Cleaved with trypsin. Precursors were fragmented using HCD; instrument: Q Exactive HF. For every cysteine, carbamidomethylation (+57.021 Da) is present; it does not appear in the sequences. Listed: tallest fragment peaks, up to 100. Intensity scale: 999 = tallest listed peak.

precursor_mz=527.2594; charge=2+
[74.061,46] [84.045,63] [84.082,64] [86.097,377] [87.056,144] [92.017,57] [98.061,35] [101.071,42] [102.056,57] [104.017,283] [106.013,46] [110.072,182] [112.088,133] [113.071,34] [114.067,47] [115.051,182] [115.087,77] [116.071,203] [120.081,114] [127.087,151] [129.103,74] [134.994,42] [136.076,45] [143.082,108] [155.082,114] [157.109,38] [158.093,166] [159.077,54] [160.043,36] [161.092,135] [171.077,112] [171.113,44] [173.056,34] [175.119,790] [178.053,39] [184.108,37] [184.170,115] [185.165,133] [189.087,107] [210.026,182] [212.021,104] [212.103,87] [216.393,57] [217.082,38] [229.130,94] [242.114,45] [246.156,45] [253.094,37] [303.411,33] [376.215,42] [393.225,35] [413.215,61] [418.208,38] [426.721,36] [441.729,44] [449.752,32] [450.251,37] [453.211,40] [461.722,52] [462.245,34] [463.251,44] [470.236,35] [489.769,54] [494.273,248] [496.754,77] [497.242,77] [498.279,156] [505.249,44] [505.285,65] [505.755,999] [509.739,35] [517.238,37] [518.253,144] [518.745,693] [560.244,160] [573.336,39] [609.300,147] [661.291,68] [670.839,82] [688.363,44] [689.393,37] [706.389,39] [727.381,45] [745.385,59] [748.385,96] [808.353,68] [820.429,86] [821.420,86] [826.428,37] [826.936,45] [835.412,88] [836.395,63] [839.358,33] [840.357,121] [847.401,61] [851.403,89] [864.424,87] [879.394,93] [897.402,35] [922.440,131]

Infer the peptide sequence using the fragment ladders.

Precursor at m/z 527.2594 and 2+, hence neutral mass 1052.504 Da.

y fragments, read from the C-terminus, starting with one water and one proton (19.018):
y1 175.119: +156.101 = R
y2 246.156: +71.037 = A
y3 393.225: +147.069 = F
y4 494.273: +101.048 = T
y5 609.300: +115.027 = D
MH+ minus the last y ion: 444.21 = a gap, not read here

b-ion series, N-terminus onward, starting at 1.007 (a proton):
b 115.051: +114.044 = a gap consistent with N, or G + G
b 560.244: +445.193 = a gap, not read here
b 661.291: +101.047 = T
b 808.353: +147.062 = F
b 879.394: +71.041 = A
Whole peptide (MH+, less water) minus the last b ion: 156.11 = R

The complement of y 609.300 lies 330.17 from b 115.051: a gap, not read here

Together the steps give [114.044 Da][330.17 Da]DTFAR, with each open stretch written as its mass.

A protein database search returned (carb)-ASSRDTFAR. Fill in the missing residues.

- (carb)-A: calculated 114.043, observed 114.044
- SSR: calculated 330.165, observed 330.17
The whole peptide comes to 1052.500 Da, against 1052.504 measured.

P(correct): 85%
Fragment matches: 175.119 -> y1 +R; 246.156 -> y2 +A; 393.225 -> y3 +F; 494.273 -> y4 +T; 609.300 -> y5 +D; 426.721 -> y7^2+ +SR; 470.236 -> y8^2+ +S; 115.051 -> b1 +(carb)-A; 560.244 -> b5; 661.291 -> b6 +T; 808.353 -> b7 +F; 879.394 -> b8 +A; 157.109 -> y1-H2O; 158.093 -> y1-NH3; 229.130 -> y2-NH3; 835.412 -> y7-NH3; 418.208 -> y7-NH3^2+; 922.440 -> y8-NH3; 461.722 -> y8-NH3^2+; 87.056 -> a1; 851.403 -> a8; 518.253 -> p-H2O^2+; 518.745 -> p-NH3^2+; 74.061 -> imm(T); 112.088 -> imm(R-NH3); 120.081 -> imm(F)